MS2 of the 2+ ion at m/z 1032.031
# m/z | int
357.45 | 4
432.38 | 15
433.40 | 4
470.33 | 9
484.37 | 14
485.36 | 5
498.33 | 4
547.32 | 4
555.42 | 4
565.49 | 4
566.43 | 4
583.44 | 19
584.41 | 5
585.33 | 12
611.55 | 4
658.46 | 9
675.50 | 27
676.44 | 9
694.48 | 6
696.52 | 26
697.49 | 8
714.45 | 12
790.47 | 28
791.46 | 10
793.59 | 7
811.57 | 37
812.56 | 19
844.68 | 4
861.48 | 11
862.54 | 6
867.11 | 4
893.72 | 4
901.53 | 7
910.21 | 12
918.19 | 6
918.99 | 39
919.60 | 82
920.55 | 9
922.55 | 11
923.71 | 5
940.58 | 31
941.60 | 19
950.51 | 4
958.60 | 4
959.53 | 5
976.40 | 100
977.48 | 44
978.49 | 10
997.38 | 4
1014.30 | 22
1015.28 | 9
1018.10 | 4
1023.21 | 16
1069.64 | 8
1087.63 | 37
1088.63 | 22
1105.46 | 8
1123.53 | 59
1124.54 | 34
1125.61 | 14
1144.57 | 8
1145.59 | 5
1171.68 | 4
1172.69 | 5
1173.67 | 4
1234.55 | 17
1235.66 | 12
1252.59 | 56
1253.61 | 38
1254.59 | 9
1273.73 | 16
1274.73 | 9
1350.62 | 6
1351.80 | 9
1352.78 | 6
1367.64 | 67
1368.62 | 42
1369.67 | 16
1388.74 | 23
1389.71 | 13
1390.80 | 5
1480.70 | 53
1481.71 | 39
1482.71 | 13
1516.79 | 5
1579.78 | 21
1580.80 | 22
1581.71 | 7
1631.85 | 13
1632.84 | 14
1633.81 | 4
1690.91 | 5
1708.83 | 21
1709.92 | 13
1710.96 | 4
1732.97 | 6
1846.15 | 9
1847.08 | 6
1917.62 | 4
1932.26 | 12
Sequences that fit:
1. IIKEVLDEFGEDQDTLAK - 0.99
Modified residues: none
Elemental formula: C91H147N21O33
Monoisotopic mass: 2062.0470 Da
Matched intensity: 83%
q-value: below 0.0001
Stretches of unproven order: L16-K18
Interpreted peaks: y4 at 432.38, y4 isotope at 433.40, b4 at 484.37, b4 isotope at 485.36, y5 at 547.32, a5 at 555.42, b5-H2O at 565.49, b5-NH3 at 566.43, b5 at 583.44, b5 isotope at 584.41, y6-NH3 at 658.46, y6 at 675.50, y6 isotope at 676.44, b6 at 696.52, b6 isotope at 697.49, y7 at 790.47, y7 isotope at 791.46, b7-H2O at 793.59, b7 at 811.57, b7 isotope at 812.56, y8-H2O at 901.53, y16-H2O++ at 910.21, y16++ at 918.99, y8 at 919.60, y8 isotope at 920.55, b8-H2O at 922.55, b8-H2O isotope at 923.71, b8 at 940.58, b8 isotope at 941.60, y9-H2O at 958.60, y9 at 976.40, y9 isotope at 977.48, precursor-H2O++ at 1023.21, b9-H2O at 1069.64, b9 at 1087.63, b9 isotope at 1088.63, y10-H2O at 1105.46, y10 at 1123.53, y10 isotope at 1124.54, b10 at 1144.57, b10 isotope at 1145.59, y11-H2O at 1234.55, y11-H2O isotope at 1235.66, y11 at 1252.59, y11 isotope at 1253.61, b11 at 1273.73, b11 isotope at 1274.73, y12-NH3 at 1350.62, y12 at 1367.64, y12 isotope at 1368.62, b12 at 1388.74, b12 isotope at 1389.71, y13 at 1480.70, y13 isotope at 1481.71, b13 at 1516.79, y14 at 1579.78, y14 isotope at 1580.80, b14 at 1631.85, b14 isotope at 1632.84, y15-H2O at 1690.91, y15 at 1708.83, y15 isotope at 1709.92, b15 at 1732.97

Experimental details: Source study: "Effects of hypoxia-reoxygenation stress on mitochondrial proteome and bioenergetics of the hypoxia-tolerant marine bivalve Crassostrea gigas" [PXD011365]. Material from Magallana gigas was analysed. Sample details: material: gill mitochondria; extract: phosphoprotein-enriched mitochondrial proteins. The proteins had been digested by trypsin. The fragment scans are low resolution (about ±0.5 m/z).